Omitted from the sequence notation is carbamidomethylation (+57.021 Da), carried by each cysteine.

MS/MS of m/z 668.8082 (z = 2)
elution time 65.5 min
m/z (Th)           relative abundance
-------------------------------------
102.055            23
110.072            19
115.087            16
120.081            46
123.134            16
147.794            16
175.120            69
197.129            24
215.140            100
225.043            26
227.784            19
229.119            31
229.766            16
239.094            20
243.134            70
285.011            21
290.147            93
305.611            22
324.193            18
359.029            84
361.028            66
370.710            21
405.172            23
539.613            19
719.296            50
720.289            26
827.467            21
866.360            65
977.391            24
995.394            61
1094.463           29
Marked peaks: 175.12 (y(1)) | 290.15 (y(2)) | 405.17 (y(3)) | 719.30 (y(6)) | 866.36 (y(7)) | 995.39 (y(8)) | 1094.46 (y(9)) | 243.13 (b(2)) | 977.39 (y(8)-H2O) | 324.19 (b(3)-H2O) | 102.06 (a(1)) | 215.14 (a(2)) | 229.12 (internal VE) | 120.08 (immonium F)
Leading candidate: ELVEFAQDDDR, confident
Modifications: none; Molecular formula: C56H85N15O23; Explained intensity: 61%; Protein match: Clathrin interactor 1 (CLINT1, Q14677); Observed mass: 1335.602 Da; Order not fixed by the main ion series: E1-L2, A6-D8

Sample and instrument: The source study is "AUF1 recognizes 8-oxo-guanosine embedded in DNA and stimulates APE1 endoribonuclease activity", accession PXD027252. The sample originates from Homo sapiens. Enzyme used for proteolysis: trypsin. Fragment spectra were generated by HCD and measured on Q Exactive.